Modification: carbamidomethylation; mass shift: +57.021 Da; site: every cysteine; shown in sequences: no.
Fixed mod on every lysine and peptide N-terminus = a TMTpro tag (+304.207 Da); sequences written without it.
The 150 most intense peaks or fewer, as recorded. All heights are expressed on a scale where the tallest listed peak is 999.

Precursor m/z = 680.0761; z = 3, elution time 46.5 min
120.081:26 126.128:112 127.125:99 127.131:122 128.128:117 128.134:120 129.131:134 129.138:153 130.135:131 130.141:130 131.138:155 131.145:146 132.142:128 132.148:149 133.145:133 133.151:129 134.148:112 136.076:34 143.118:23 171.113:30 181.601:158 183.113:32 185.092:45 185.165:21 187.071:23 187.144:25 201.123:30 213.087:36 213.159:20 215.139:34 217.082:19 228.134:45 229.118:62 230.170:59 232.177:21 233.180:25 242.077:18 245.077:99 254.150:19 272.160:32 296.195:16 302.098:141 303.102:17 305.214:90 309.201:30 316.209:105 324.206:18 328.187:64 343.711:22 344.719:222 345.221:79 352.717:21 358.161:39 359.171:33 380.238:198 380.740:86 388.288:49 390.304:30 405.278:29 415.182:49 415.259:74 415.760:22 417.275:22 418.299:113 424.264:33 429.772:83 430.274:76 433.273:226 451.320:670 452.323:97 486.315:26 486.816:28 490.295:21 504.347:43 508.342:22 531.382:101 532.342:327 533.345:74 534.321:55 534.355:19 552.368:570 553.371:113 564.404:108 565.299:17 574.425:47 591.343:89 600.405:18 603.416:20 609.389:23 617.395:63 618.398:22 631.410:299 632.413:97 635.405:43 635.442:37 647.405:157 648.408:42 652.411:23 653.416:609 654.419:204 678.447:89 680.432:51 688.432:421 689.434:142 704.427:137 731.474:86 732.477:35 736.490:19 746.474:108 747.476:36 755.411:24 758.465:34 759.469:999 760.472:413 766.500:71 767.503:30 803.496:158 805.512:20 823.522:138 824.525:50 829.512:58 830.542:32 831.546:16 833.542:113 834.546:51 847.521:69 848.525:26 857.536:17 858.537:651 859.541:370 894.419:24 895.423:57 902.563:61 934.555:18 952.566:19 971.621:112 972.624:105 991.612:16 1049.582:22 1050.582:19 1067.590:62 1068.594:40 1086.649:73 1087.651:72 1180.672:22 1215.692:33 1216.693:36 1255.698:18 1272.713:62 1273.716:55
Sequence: QVVGAVIDEGLTTK
Match confidence: 0.99
Mods: only the fixed ones
Molecular formula: C78[13C]14H158N18[15N]4O28
Calculated mass: 2037.1967 Da
Share of listed intensity explained: 73%
Bonds covered: 13 of 13
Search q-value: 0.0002
Observed mass: 2037.206 Da
Order not shown by the fragments: none
Identified fragments: 451.320: y1, 552.368: y2, 653.416: y3, 766.500: y4, 823.522: y5, 952.566: y6, 1067.590: y7, 1180.672: y8, 433.273: b1, 532.342: b2, 631.410: b3, 688.432: b4, 759.469: b5, 858.537: b6, 971.621: b7, 1086.649: b8, 1215.692: b9, 1272.713: b10, 534.355: y2-H2O, 635.405: y3-H2O, 805.512: y5-H2O, 934.555: y6-H2O, 1049.582: y7-H2O, 405.278: a1, 504.347: a2, 603.416: a3, 731.474: a5, 830.542: a6, 143.118: internal AV-CO, 171.113: internal AV, 185.165: internal VI-CO, 187.071: internal EG, 187.144: internal LT-CO, 201.123: internal ID-CO, 213.159: internal VI, 215.139: internal LT, 217.082: internal DE-CO, 228.134: internal VGA, 229.118: internal ID, 245.077: internal DE, 254.150: internal GLT-H2O, 272.160: internal GLT, 302.098: internal DEG, 328.187: internal VID, 358.161: internal IDE, 415.182: internal IDEG, 305.214: intact tag, 126.128: tag reporter, 127.125: tag reporter, 127.131: tag reporter, 128.128: tag reporter, 128.134: tag reporter, 129.131: tag reporter, 129.138: tag reporter, 130.135: tag reporter, 130.141: tag reporter, 131.138: tag reporter, 131.145: tag reporter, 132.142: tag reporter, 132.148: tag reporter, 133.145: tag reporter, 133.151: tag reporter, 134.148: tag reporter, 303.102: internal DEG iso1, 452.323: y1 iso1, 533.345: b2 iso1, 553.371: y2 iso1, 632.413: b3 iso1, 654.419: y3 iso1, 689.434: b4 iso1, 732.477: a5 iso1, 760.472: b5 iso1, 767.503: y4 iso1, 824.525: y5 iso1, 831.546: a6 iso1, 859.541: b6 iso1, 972.624: b7 iso1, 1050.582: y7-H2O iso1, 1068.594: y7 iso1, 1087.651: b8 iso1, 1216.693: b9 iso1, 1273.716: b10 iso1

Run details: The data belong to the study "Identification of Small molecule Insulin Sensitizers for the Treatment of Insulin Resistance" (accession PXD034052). The biological source of the sample is Mus musculus. Sample conditions: multiplex: pooled TMTpro-16plex channels of mixed experimental conditions. Digestion enzyme: trypsin. These are HCD spectra acquired on Orbitrap Eclipse.